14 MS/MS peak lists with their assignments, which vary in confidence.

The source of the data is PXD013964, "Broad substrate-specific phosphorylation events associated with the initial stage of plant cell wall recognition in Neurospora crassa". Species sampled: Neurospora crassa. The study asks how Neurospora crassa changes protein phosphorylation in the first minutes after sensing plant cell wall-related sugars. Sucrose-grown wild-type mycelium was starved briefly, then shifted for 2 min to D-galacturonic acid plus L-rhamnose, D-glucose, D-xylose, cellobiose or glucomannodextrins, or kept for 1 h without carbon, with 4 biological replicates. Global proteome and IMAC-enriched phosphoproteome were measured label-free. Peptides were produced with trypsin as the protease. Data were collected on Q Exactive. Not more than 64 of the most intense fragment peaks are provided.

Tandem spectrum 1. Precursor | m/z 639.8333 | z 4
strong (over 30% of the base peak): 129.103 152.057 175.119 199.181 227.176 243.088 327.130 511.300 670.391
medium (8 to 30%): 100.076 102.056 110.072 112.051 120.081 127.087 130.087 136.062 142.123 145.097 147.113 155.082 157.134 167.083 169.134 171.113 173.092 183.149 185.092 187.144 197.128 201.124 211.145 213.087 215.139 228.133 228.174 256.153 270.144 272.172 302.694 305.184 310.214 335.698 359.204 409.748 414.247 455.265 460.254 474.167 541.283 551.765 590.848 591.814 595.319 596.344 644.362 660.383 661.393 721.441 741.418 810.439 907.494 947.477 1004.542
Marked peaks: 175.119 y1, 414.247 y4, 511.300 y5, 256.153 y5²⁺, 721.441 y7, 409.748 y8²⁺, 155.082 b2, 595.319 b7, 127.087 a2
Proposed peptides:
- GPVGGINPPPGRS[+79.9663]PTTATPPLPPAAR with an M+1 precursor	0.50
- GPVGGINPPPGRSPTTAT[+79.9663]PPLPPAAR with an M+1 precursor	0.20
- GPVGGINPPPGRSPTT[+79.9663]ATPPLPPAAR with an M+1 precursor	0.05
- GPVGGINPPPGRSPT[+79.9663]TATPPLPPAAR with an M+1 precursor	0.05
These differ only in where the modification sits.
Source protein: EF hand domain-containing protein (NCU09469, Q7SC12) | Observed mass: 2555.304 Da (M+1 peak)

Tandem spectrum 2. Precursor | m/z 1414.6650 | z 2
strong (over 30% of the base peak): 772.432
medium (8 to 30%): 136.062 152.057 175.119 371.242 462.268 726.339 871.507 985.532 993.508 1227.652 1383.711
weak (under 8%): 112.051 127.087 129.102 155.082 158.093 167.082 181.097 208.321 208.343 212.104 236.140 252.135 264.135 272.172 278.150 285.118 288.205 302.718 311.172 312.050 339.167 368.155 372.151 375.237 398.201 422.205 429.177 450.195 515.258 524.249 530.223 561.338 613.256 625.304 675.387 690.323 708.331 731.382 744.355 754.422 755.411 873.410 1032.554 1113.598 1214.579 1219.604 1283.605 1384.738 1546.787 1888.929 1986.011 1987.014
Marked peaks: 175.119 y1, 288.205 y2, 375.237 y3, 462.268 y4, 561.338 y5, 675.387 y6, 772.432 y7, 871.507 y8, 985.532 y9, 1113.598 y10, 1227.652 y11, 1383.711 y13, 1546.787 y14, 1888.929 y18, 1986.011 y19, 993.508 y19²⁺, 158.093 y1-NH3, 754.422 y7-H2O, 755.411 y7-NH3, 398.201 b5-H2O, 744.355 b9-H3PO4, 127.087 int(PG-CO), 155.082 int(PG), 212.104 int(PN), 252.135 int(PPG), 311.172 int(NVP), 339.167 int(PPGS), 1987.014 y19 iso1
Proposed peptides:
- ISGTGSGTT[+79.9663]PPGSTYGVNQNVPNVSSLR with an M+1 precursor	0.45
- ISGTGSGT[+79.9663]TPPGSTYGVNQNVPNVSSLR with an M+1 precursor	0.20
- ISGTGS[+79.9663]GTTPPGSTYGVNQNVPNVSSLR with an M+1 precursor	0.15
- IS[+79.9663]GTGSGTTPPGSTYGVNQNVPNVSSLR with an M+1 precursor	0.10
These differ only in where the modification sits.
Source protein: BAR domain-containing protein (NCU01068, Q1K8A1) | Observed mass: 2827.315 Da (M+1 peak)

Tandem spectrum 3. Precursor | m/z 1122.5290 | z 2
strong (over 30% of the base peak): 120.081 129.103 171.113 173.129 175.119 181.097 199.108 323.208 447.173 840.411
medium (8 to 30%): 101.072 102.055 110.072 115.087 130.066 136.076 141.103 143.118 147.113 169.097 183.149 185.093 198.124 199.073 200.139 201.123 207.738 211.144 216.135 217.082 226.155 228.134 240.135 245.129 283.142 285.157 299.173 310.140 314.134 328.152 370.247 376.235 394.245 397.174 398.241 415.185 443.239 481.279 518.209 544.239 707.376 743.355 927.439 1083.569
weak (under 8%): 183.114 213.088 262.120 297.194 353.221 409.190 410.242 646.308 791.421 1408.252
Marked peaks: 447.173 y4, 518.209 y5, 646.308 y6, 743.355 y7, 840.411 y8, 927.439 y9, 201.123 b2, 183.114 b2-H2O, 173.129 a2, 297.194 int(PKA), 310.140 int(PTE-H2O), 314.134 int(PTD), 323.208 int(PPK), 328.152 int(PTE), 394.245 int(PPKA), 398.241 int(KAPT), 409.190 int(FFN), 410.242 int(SPPK), 415.185 int(PTES), 102.055 Imm-E, 120.081 Imm-F
Proposed peptides:
- TVPTESFFNFFSPPKAPTDD	0.90
Theoretical neutral mass: 2243.0423 Da | Source protein: Nucleosome assembly protein (naf-1, F5HGC3) | Observed mass: 2243.043 Da | Residues whose order the peaks leave open: T1-V2, P3-F11, P17-D20

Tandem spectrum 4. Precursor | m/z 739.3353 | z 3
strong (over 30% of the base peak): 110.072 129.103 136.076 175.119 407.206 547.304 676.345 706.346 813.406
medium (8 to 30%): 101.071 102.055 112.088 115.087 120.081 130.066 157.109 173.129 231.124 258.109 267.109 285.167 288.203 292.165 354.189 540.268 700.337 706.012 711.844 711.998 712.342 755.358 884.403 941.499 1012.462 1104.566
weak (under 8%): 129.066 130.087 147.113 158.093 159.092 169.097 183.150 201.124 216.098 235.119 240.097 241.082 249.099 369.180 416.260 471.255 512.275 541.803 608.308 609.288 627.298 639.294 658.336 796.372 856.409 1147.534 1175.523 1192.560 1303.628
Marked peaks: 175.119 y1, 288.203 y2, 416.260 y3, 547.304 y4, 676.345 y5, 813.406 y6, 407.206 y6²⁺, 941.499 y7, 471.255 y7²⁺, 1104.566 y8, 285.167 b2, 157.109 y1-H2O, 158.093 y1-NH3, 658.336 y5-H2O, 796.372 y6-NH3, 354.189 b3-H3PO4, 540.268 b4-H3PO4, 627.298 b5-H3PO4, 755.358 b6-H3PO4, 884.403 b7-H3PO4, 1012.462 b8-H3PO4, 1175.523 b9-H3PO4, 1303.628 b10-H3PO4, 706.012 p-H3PO4³⁺, 216.098 int(SQ), 240.097 int(QE-H2O), 249.099 int(HE-H2O), 258.109 int(QE), 267.109 int(HE), 292.165 int(YK), 101.071 Imm-Q, 102.055 Imm-E, 110.072 Imm-H, 112.088 Imm-R-NH3, 136.076 Imm-Y, 159.092 Imm-W, 706.346 p-H3PO4³⁺ iso1
Proposed peptides:
- RQS[+79.9663]WSQEQYKHEMQLR with an M+2 precursor	0.90
- RQSWS[+79.9663]QEQYKHEMQLR with an M+2 precursor	0.05
These differ only in where the modification sits.
Theoretical neutral mass: 2212.9837 Da | Source protein: Uncharacterized protein (NCU11323, A7UWT3) | Observed mass: 2214.984 Da (M+2 peak) | Residues whose order the peaks leave open: R1-Q2, S3-Q8

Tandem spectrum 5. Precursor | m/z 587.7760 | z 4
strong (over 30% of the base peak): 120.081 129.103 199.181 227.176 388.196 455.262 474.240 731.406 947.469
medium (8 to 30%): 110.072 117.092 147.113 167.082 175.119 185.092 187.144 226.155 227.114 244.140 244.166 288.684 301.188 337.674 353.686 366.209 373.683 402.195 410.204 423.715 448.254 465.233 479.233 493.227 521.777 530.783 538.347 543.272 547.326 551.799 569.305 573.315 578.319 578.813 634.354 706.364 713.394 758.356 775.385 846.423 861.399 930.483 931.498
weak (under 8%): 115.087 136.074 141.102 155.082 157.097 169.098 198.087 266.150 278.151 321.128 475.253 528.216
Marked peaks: 175.119 y1, 448.254 y4, 547.326 y5, 634.354 y6, 731.406 y7, 366.209 y7²⁺, 244.140 y2-H2O, 713.394 y7-H2O, 528.216 b5-H3PO4, 861.399 b8-H3PO4, 410.204 int(PPTN), 110.072 Imm-H, 120.081 Imm-F, 136.074 Imm-Y
Proposed peptides:
- S[+79.9663]ASYHPHVPPTNTFPSVSVSR with an M+1 precursor	0.55
- SAS[+79.9663]YHPHVPPTNTFPSVSVSR with an M+1 precursor	0.30
- anything else	0.15
These differ only in where the modification sits.
Source protein: Uncharacterized protein (NCU09693, V5IL77) | Observed mass: 2347.075 Da (M+1 peak)

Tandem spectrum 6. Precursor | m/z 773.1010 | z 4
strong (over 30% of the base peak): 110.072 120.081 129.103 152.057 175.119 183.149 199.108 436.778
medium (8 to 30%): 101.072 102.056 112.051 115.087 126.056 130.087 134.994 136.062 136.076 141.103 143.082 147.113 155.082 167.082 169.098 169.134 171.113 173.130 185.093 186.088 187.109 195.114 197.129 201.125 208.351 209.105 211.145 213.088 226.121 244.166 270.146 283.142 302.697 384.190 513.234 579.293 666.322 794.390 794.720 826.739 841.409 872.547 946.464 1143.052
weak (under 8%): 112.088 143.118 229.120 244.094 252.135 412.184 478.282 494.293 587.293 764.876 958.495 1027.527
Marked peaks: 175.119 y1, 478.282 y3, 872.547 y7, 436.778 y7²⁺, 494.293 y8²⁺, 199.108 b2, 270.146 b3, 384.190 b4, 513.234 b5, 764.876 y13-H3PO4²⁺, 946.464 y16-H3PO4²⁺, 252.135 b3-H2O, 171.113 a2, 141.103 int(PA-CO), 167.082 int(PS-H2O), 169.098 int(PA), 183.149 int(PL-CO), 185.093 int(PS), 186.088 int(AN), 195.114 int(PP), 209.105 int(HA), 211.145 int(PL), 213.088 int(DP), 244.094 int(NE), 283.142 int(PAN), 412.184 int(PANE), 587.293 int(PPPSHA), 101.072 Imm-Q, 102.056 Imm-E, 110.072 Imm-H, 112.088 Imm-R-NH3, 120.081 Imm-F
Proposed peptides:
- TPANEPPPSHAPEHNS[+79.9663]DQDDPLALFRR with an M+1 precursor	0.80
- anything else	0.20
Observed mass: 3088.375 Da (M+1 peak)

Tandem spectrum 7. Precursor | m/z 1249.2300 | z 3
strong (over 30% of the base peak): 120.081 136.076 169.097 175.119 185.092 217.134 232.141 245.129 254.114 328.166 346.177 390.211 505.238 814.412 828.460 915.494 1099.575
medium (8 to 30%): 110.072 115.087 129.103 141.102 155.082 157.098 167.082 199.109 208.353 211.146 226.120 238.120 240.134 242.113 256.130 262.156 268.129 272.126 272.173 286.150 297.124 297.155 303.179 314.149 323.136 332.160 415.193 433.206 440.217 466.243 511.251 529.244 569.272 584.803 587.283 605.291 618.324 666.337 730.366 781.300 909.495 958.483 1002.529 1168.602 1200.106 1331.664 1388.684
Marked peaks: 175.119 y1, 232.141 y2, 303.179 y3, 390.211 y4, 505.238 y5, 618.324 y6, 828.460 y8, 915.494 y9, 1002.529 y10, 1099.575 y11, 605.291 b6, 286.150 y3-NH3, 1168.602 y12-H3PO4, 584.803 y12-H3PO4²⁺, 1331.664 y13-H3PO4, 666.337 y13-H3PO4²⁺, 1388.684 y14-H3PO4, 730.366 y15-H3PO4²⁺, 814.412 y17-H3PO4²⁺, 155.082 b2-H2O, 242.113 b3-H2O, 587.283 b6-H2O, 141.102 int(PA-CO), 157.098 int(SP-CO), 167.082 int(SP-H2O), 169.097 int(PA), 185.092 int(SP), 199.109 int(TP), 211.146 int(PL), 217.134 int(PF-CO), 238.120 int(SPA-H2O), 240.134 int(PAA), 245.129 int(PF), 254.114 int(SPS-H2O), 256.130 int(SPA), 272.126 int(SPS), 297.155 int(PAAG), 314.149 int(SPF-H2O), 328.166 int(PFT-H2O), 332.160 int(SPF), 346.177 int(PFT), 433.206 int(TSPF), 440.217 int(PSSPA), 511.251 int(PSSPAA), 120.081 Imm-F, 136.076 Imm-Y
Proposed peptides:
- ATSPFTPTSPFSYGGYSPSSPAAGYS[+79.9663]PSSPLLDSAGR with an M+1 precursor	0.90
Theoretical neutral mass: 3743.6669 Da | Source protein: DNA-directed RNA polymerase subunit (NCU02103, Q7SDN0) | Observed mass: 3744.668 Da (M+1 peak) | Residues whose order the peaks leave open: A1-T6, P7-S26, P30-L31

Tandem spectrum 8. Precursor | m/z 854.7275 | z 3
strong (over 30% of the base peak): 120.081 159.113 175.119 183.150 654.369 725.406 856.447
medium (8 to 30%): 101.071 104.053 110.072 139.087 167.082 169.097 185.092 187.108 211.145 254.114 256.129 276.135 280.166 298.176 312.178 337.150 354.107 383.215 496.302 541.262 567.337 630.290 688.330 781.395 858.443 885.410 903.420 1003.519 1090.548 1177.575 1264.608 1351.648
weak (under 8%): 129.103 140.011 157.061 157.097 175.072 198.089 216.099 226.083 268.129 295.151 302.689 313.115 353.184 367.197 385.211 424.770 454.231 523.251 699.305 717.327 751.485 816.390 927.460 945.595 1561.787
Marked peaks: 175.119 y1, 312.178 y2, 383.215 y3, 496.302 y4, 567.337 y5, 654.369 y6, 725.406 y7, 856.447 y8, 1003.519 y9, 1090.548 y10, 1177.575 y11, 1264.608 y12, 1351.648 y13, 1561.787 y15, 781.395 y15²⁺, 187.108 b2, 354.107 b3, 295.151 y2-NH3, 169.097 b2-H2O, 256.129 b3-H3PO4, 353.184 b4-H3PO4, 541.262 b6-H3PO4, 688.330 b7-H3PO4, 816.390 b8-H3PO4, 903.420 b9-H3PO4, 159.113 a2, 157.061 int(SS-H2O), 157.097 int(PS-CO), 167.082 int(PS-H2O), 175.072 int(SS), 183.150 int(PI-CO), 185.092 int(PS), 198.089 int(QS-H2O), 211.145 int(PI), 216.099 int(QS), 276.135 int(FQ), 280.166 int(SPI-H2O), 298.176 int(SPI), 385.211 int(SPIS), 101.071 Imm-Q, 104.053 Imm-M, 110.072 Imm-H, 120.081 Imm-F
Proposed peptides:
- SVS[+79.9663]PSTFQSPISSSSFMASALAHR	0.90
Theoretical neutral mass: 2561.1622 Da | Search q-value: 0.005 | Source protein: 2-oxoglutarate reductase (NCU01439, Q7RWH3) | Observed mass: 2561.161 Da | Residues whose order the peaks leave open: S1-V2, P4-S9, P10-I11

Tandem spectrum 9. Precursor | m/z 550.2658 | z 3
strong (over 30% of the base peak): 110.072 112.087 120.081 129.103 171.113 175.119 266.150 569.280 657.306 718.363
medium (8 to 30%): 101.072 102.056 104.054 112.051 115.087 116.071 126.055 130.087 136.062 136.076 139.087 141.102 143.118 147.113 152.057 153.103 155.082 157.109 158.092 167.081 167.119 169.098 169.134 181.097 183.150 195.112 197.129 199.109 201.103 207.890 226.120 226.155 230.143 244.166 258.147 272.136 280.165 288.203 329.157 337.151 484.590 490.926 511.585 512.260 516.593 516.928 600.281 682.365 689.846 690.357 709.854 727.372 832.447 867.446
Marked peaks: 175.119 y1, 272.136 y5²⁺, 600.281 y6, 657.306 y7, 329.157 y7²⁺, 867.446 y9, 171.113 b2, 157.109 y1-H2O, 158.092 y1-NH3, 689.846 y14-H3PO4²⁺, 718.363 y15-H3PO4²⁺, 153.103 b2-H2O, 682.365 b7-H3PO4, 143.118 a2, 244.166 a3, 110.072 Imm-H, 112.087 Imm-R-NH3
Proposed peptides:
- IGTGRNT[+79.9663]PIGGGSHSR with an M+2 precursor	0.80
- IGT[+79.9663]GRNTPIGGGSHSR with an M+2 precursor	0.10
These differ only in where the modification sits.
Source protein: Chromatin modification-related protein (NCU02796, V5IQP9) | Observed mass: 1647.776 Da (M+2 peak)

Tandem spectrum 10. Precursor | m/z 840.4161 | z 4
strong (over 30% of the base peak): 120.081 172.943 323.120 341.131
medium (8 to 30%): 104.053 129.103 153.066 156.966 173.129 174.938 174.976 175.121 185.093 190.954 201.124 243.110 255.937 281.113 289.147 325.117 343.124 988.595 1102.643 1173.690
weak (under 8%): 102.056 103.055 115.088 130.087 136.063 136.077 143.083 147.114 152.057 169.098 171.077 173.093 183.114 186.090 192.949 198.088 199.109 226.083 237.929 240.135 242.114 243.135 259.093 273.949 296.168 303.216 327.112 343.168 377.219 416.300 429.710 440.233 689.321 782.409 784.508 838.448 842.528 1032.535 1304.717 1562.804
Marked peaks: 175.121 y1, 303.216 y2, 416.300 y3, 784.508 y7, 988.595 y9, 1102.643 y10, 1173.690 y11, 1304.717 y12, 1562.804 y14, 838.448 y15²⁺, 1032.535 y19²⁺, 243.110 b2, 226.083 b2-NH3, 102.056 Imm-E, 104.053 Imm-M, 120.081 Imm-F
Proposed peptides:
- QNPPS[+79.9663]LSSTVTTGMSLIEEMANFGGPTLLKR with an M+2 precursor	0.25
- QNPPSLS[+79.9663]STVTTGMSLIEEMANFGGPTLLKR with an M+2 precursor	0.20
- QNPPSLSS[+79.9663]TVTTGMSLIEEMANFGGPTLLKR with an M+2 precursor	0.15
- QNPPSLSST[+79.9663]VTTGMSLIEEMANFGGPTLLKR with an M+2 precursor	0.10
- anything else	0.30
These differ only in where the modification sits.
Observed mass: 3357.635 Da (M+2 peak)

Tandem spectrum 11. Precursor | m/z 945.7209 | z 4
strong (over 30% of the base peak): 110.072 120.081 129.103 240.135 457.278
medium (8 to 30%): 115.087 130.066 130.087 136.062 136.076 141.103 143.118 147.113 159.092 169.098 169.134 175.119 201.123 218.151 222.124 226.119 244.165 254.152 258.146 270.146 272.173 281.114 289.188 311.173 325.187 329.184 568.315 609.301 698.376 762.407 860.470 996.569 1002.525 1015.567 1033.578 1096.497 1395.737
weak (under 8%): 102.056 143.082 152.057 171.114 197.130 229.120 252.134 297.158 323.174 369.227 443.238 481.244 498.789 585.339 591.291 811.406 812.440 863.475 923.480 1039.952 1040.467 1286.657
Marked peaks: 147.113 y1, 218.151 y2, 289.188 y3, 457.278 y5, 585.339 y6, 996.569 y9, 498.789 y9²⁺, 1395.737 y14, 698.376 y14²⁺, 762.407 y16²⁺, 860.470 y18²⁺, 258.146 b2, 329.184 b3, 863.475 b9, 1033.578 b11, 129.103 y1-H2O, 130.087 y1-NH3, 201.123 y2-NH3, 568.315 y6-NH3, 923.480 y20-H3PO4²⁺, 1002.525 y22-H3PO4²⁺, 240.135 b2-H2O, 311.173 b3-H2O, 1015.567 b11-H2O, 102.056 a1, 115.087 int(AA-CO), 141.103 int(PA-CO), 143.082 int(AA), 143.118 int(IG-CO), 169.098 int(PA), 169.134 int(PV-CO), 171.114 int(IG), 197.130 int(PV), 226.119 int(QP), 252.134 int(PAT-H2O), 254.152 int(PVG), 270.146 int(PAT), 297.158 int(QPA), 325.187 int(PVGA), 110.072 Imm-H, 159.092 Imm-W
Proposed peptides:
- EKAAAAAHIGLPATSTWGTGS[+79.9663]PVGAPASGSPWKQPAAAK with an M+2 precursor	0.85
- anything else	0.15
Theoretical neutral mass: 3776.8676 Da | Source protein: GYF domain-containing protein (NCU09657, Q7S266) | Observed mass: 3778.854 Da (M+2 peak) | Residues whose order the peaks leave open: E1-K2, A4-I9, G10-L11, P12-S21, P22-V23, G24-A25, P26-S30, P31-K33, P35-A36

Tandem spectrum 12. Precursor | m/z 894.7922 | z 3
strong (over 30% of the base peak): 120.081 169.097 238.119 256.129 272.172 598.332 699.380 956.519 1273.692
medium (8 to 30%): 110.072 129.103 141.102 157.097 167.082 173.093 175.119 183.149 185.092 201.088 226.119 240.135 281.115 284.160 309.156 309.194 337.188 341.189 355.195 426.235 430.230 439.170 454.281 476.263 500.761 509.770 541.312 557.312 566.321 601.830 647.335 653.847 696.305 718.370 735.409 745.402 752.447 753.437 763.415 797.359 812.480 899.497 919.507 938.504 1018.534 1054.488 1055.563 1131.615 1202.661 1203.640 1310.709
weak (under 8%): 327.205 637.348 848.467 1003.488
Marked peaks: 175.119 y1, 272.172 y2, 439.170 y3, 696.305 y6, 797.359 y7, 1054.488 y10, 185.092 b2, 284.160 b3, 355.195 b4, 426.235 b5, 763.415 b8, 1018.534 b11, 509.770 b11²⁺, 1131.615 b12, 1202.661 b13, 601.830 b13²⁺, 1273.692 b14, 637.348 b14²⁺, 341.189 y3-H3PO4, 454.281 y4-H3PO4, 541.312 y5-H3PO4, 598.332 y6-H3PO4, 699.380 y7-H3PO4, 899.497 y9-H3PO4, 956.519 y10-H3PO4, 1310.709 y14-H3PO4, 167.082 b2-H2O, 337.188 b4-H2O, 745.402 b8-H2O, 500.761 b11-H2O²⁺, 557.312 b12-H2O²⁺, 157.097 a2, 327.205 a4, 141.102 int(PA-CO), 169.097 int(PA), 238.119 int(PAS-H2O), 240.135 int(AAP), 256.129 int(PAS), 110.072 Imm-H
Proposed peptides:
- SPVAALSHPASIAAPASVGSLTGSIS[+79.9663]PR with an M+1 precursor	0.99
Theoretical neutral mass: 2680.3585 Da | Source protein: Chromatin-remodeling ATPase INO80 (crf2-1, Q872I5) | Observed mass: 2681.355 Da (M+1 peak) | Residues whose order the peaks leave open: S1-P2, L6-H8, P9-S11, P15-V18, G19-L21, G23-I25

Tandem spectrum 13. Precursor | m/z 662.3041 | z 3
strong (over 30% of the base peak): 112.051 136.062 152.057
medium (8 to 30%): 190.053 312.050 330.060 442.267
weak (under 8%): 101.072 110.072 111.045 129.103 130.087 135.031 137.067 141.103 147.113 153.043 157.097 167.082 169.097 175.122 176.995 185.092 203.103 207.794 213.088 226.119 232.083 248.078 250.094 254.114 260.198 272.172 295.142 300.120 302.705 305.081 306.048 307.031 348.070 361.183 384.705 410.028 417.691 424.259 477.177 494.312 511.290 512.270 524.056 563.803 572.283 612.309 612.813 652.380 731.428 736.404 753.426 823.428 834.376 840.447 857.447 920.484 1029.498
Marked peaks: 147.113 y1, 857.447 b8, 129.103 y1-H2O, 130.087 y1-NH3, 1029.498 y11-H3PO4, 384.705 b7-H2O²⁺, 101.072 Imm-Q
Proposed peptides:
- KLQNTNSAPAS[+79.9663]SGDEASVK with an M+1 precursor	0.20
- KLQNTNSAPASS[+79.9663]GDEASVK with an M+1 precursor	0.15
- KLQNTNSAPASSGDEAS[+79.9663]VK with an M+1 precursor	0.10
- anything else	0.55
These differ only in where the modification sits.
Observed mass: 1983.890 Da (M+1 peak)

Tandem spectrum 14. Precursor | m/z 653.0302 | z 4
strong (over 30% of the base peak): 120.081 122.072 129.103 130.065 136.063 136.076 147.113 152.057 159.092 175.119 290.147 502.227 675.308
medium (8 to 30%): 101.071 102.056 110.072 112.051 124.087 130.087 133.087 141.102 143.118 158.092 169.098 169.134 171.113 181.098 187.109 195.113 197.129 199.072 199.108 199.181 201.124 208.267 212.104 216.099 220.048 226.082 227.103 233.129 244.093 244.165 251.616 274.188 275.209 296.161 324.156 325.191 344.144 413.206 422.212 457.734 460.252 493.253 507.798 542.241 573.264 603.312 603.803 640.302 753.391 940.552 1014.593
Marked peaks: 175.119 y1, 290.147 y2, 502.227 y4, 251.616 y4²⁺, 573.264 y5, 542.241 b11²⁺, 158.092 y1-NH3, 212.104 b3-H3PO4, 422.212 b9-H3PO4²⁺, 457.734 b10-H3PO4²⁺, 493.253 b11-H3PO4²⁺, 110.072 Imm-H, 136.076 Imm-Y, 159.092 Imm-W
Proposed peptides:
- AAS[+79.9663]PRPGSHAAYGSSWSGNNAPDDR with an M+1 precursor	0.80
- AASPRPGS[+79.9663]HAAYGSSWSGNNAPDDR with an M+1 precursor	0.10
These differ only in where the modification sits.
Source protein: SH3 domain-containing protein (NCU10905, A7UWG5) | Observed mass: 2608.092 Da (M+1 peak)